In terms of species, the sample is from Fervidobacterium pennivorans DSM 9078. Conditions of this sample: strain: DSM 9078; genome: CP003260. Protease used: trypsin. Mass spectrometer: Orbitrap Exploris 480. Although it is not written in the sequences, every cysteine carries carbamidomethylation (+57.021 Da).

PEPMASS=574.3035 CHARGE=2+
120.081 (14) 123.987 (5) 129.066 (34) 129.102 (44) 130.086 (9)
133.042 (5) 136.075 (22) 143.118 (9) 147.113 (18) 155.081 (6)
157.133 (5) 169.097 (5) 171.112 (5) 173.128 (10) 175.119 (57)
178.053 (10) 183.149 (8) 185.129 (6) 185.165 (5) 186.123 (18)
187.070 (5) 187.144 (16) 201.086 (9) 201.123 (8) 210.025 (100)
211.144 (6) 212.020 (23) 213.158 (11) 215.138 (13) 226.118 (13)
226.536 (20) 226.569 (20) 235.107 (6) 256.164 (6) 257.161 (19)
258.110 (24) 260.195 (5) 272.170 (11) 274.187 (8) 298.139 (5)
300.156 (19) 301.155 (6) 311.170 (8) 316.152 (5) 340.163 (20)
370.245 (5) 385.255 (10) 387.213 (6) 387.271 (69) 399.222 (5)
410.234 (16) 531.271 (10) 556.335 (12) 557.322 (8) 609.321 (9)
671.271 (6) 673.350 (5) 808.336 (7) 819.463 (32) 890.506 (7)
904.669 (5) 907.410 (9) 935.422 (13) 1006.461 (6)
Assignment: GAEAPLYEAVK
Confidence: high, 99%
Not ruled out: none in contention
Chemical formula: C52H82N12O17; Monoisotopic mass: 1146.5921 Da; Source protein: Pyruvate synthase subunit PorA (Ferpe_1201, H9UCP6); Residues: 326-336; Neutral mass: 1146.592 Da
Marked peaks: 129.066: b2, 129.102: y1-18, 130.086: y1-17, 136.075: imm. Y, 147.113: y1, 258.110: b3, 410.234: y7^2+, 609.321: y5, 819.463: y7, 890.506: y8